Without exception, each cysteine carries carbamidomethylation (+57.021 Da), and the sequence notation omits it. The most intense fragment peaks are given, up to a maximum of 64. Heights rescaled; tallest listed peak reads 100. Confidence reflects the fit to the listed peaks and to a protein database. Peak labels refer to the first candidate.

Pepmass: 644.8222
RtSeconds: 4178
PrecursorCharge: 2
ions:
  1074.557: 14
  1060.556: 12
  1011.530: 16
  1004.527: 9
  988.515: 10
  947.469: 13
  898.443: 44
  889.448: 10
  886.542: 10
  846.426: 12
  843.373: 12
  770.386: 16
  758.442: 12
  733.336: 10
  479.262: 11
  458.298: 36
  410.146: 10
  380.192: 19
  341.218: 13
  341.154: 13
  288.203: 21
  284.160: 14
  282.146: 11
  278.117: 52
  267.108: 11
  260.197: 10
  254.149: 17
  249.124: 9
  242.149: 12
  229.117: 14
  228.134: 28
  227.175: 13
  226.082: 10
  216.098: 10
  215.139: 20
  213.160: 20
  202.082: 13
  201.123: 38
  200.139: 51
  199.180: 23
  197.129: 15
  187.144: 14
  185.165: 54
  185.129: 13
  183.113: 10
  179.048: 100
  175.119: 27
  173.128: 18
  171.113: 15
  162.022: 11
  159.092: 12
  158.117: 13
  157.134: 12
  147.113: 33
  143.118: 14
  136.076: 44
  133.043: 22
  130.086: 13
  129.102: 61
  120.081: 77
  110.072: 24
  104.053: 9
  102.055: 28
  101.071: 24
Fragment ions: y1 +C 179.048 | y2 +V 278.117 | b2 +EH 267.108 | b3 +I 380.192 | b4 +V 479.262 | b7 +SGF 770.386 | b8 +Q 898.443 | b9 +I 1011.530 | y9-H2O 1004.527 | a1 102.055 | int QIV 341.218 | immonium Q 101.071 | immonium H 110.072 | immonium F 120.081 | immonium C(cam) 133.043
Possible sequences:
  EHIVSGFQIVC - 95%
Modifications: only the fixed ones | Mass error: +1.3 ppm | Intensity explained: 34% | Backbone bonds with an ion: 7 of 10 | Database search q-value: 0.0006 | Protein match: Elongation factor 2 (GL50803_0017570, A8BU59) | Species: Giardia intestinalis | Neutral mass: 1287.630 Da | Specificity: one end was not made by the enzyme

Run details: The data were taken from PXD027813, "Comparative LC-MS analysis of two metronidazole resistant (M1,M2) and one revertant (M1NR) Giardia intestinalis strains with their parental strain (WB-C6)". This one is from Giardia lamblia ATCC 50803. Recorded for this sample: material: trophozoite cells; medium: TYI-S-33; strain: WB-C6; genotype: parental, metronidazole sensitive. Protease for the digest: trypsin. For these measurements the instrument was Q Exactive Plus and fragmentation was done by HCD.